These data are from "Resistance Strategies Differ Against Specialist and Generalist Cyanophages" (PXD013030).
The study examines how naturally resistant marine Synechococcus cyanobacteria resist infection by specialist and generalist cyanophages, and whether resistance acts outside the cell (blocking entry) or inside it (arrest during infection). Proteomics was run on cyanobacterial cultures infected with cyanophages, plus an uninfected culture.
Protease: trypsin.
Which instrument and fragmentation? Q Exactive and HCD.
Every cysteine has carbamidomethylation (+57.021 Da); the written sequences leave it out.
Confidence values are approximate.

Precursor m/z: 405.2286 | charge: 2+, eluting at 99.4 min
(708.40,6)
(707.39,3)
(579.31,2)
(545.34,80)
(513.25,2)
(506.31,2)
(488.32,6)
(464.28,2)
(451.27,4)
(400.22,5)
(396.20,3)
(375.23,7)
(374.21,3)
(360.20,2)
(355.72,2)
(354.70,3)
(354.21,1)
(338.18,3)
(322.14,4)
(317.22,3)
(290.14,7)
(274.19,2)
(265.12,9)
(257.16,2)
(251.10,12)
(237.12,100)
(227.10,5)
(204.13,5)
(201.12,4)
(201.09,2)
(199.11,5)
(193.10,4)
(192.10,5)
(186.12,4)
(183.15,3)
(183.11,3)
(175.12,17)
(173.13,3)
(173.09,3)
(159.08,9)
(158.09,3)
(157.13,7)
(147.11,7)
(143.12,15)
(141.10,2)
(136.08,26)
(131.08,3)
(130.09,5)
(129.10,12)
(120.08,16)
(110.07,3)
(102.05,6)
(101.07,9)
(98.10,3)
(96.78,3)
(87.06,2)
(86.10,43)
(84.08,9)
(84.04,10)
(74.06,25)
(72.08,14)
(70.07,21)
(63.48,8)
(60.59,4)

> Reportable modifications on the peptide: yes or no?
None.

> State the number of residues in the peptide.
7 residues in total.

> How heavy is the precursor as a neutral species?
It comes to 808.443 Da, via (m/z − 1.00728) × 2.

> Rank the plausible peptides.
SALSLYR
Confidence: 85%
Not ruled out: -

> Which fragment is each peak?
Imm-L/I at 86.10, a2 at 131.08, Imm-Y at 136.08, y1-NH3 at 158.09, b2 at 159.08, y1 at 175.12, y2 at 338.18, y3 at 451.27

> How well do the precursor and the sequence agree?
The calculated m/z is 405.2294, so the error is -2.0 ppm.

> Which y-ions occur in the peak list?
y1, y2 and y3.

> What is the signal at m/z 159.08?
That's b2 at m/z 159.08, in other words the first 2 residues (SA), charge 1+.

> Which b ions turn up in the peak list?
b2.